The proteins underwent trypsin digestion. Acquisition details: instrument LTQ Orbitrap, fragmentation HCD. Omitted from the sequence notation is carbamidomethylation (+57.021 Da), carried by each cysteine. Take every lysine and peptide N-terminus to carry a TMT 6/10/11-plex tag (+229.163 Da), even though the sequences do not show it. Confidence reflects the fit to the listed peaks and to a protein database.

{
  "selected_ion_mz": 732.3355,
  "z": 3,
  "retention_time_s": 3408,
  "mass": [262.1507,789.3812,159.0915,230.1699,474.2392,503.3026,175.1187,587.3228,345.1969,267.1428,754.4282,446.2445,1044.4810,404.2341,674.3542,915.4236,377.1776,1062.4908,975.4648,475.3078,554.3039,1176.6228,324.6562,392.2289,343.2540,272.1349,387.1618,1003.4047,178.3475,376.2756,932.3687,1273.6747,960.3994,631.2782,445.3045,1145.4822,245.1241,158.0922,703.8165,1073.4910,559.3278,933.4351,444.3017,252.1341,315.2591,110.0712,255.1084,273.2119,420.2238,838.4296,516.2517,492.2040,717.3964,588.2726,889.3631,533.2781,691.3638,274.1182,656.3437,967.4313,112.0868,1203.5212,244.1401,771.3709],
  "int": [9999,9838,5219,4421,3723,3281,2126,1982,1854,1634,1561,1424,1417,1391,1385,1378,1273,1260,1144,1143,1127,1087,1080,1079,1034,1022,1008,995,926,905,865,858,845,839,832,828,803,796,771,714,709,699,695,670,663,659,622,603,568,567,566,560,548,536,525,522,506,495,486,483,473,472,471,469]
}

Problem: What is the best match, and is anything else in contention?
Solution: DELSDWSLAGEDDRDSR
ID confidence: almost certain, 99%

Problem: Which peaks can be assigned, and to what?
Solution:
- 262.1507: y2
- 789.3812: b5
- 159.0915: imm(W)
- 230.1699: cleaved tag
- 474.2392: b2
- 175.1187: y1
- 587.3228: b3
- 345.1969: b1
- 267.1428: y4++
- 446.2445: a2
- 1044.4810: b7-H2O
- 674.3542: b4
- 377.1776: y3
- 1062.4908: b7
- 975.4648: b6
- 324.6562: y5++
- 272.1349: int(DR)
- 387.1618: int(DDR)
- 1003.4047: y9-NH3
- 932.3687: y8-NH3
- 631.2782: y5-NH3
- 245.1241: y2-NH3
- 158.0922: y1-NH3
- 703.8165: y12++
- 559.3278: a3
- 516.2517: y4-NH3
- 533.2781: y4
- 274.1182: int(WS)
- 656.3437: b4-H2O
- 967.4313: b15++
- 112.0868: imm(R-NH3)
- 1203.5212: y11-NH3
- 244.1401: y2-H2O
- 771.3709: b5-H2O
Probably mixed in: SSVPPGPAPPLQFHPQGPR [z=3] - b2 404.2341, b3 503.3026, y5 554.3039, y6 691.3638, b6 754.4282, y7 838.4296, y10 1176.6228, y11 1273.6747